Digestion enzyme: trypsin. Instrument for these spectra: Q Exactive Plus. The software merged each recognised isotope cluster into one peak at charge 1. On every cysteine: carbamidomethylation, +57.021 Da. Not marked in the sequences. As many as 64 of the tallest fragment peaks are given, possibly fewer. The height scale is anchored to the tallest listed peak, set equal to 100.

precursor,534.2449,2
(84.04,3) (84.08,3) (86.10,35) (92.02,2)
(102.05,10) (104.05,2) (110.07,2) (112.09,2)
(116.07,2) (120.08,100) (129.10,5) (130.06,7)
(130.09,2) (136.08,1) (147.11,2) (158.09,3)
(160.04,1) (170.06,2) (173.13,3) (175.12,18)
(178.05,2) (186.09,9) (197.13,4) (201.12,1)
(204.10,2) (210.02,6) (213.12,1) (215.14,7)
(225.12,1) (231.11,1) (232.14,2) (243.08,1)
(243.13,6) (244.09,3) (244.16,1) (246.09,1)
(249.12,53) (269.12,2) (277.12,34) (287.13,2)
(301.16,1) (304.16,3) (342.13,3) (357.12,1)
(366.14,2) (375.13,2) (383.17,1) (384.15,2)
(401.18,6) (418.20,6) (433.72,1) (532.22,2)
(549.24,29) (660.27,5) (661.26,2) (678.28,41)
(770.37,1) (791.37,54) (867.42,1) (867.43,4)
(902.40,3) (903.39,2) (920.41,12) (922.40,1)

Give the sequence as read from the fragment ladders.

From precursor m/z 534.2449 and charge 2+, the neutral mass comes to 1066.475 Da.

y ladder, read from the C-terminal end, beginning with water plus a proton (19.018):
y1 175.12: +156.10 = R
y2 304.16: +129.04 = E
y3 418.20: +114.04 = N
y4 549.24: +131.04 = M
y5 678.28: +129.04 = E
y6 791.37: +113.09 = L/I
y7 920.41: +129.04 = E
Last y ion to MH+: 147.07 = F

FEIEMNER is the matched peptide, and its calculated mass is 1066.475 Da. The steps do not tell L from I, so the letters chosen there are not shown by the ladders.

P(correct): 0.99
Fragment assignments: {"immonium E-18": 84.04, "immonium L/I": 86.10, "immonium E": 102.05, "immonium M": 104.05, "immonium R-17": 112.09, "immonium F": 120.08, "y1-17": 158.09, "y1": 175.12, "int EI-28": 215.14, "int EI-18": 225.12, "int EI": 243.13, "int NE": 244.09, "int MN": 246.09, "a2": 249.12, "b2": 277.12, "y2-17": 287.13, "y2": 304.16, "int EMN-18": 357.12, "int EMN": 375.13, "y3-17": 401.18, "y3": 418.20, "y4-17": 532.22, "y4": 549.24, "y5-18": 660.27, "y5-17": 661.26, "y5": 678.28, "y6": 791.37, "y7-18": 902.40, "y7-17": 903.39, "y7": 920.41}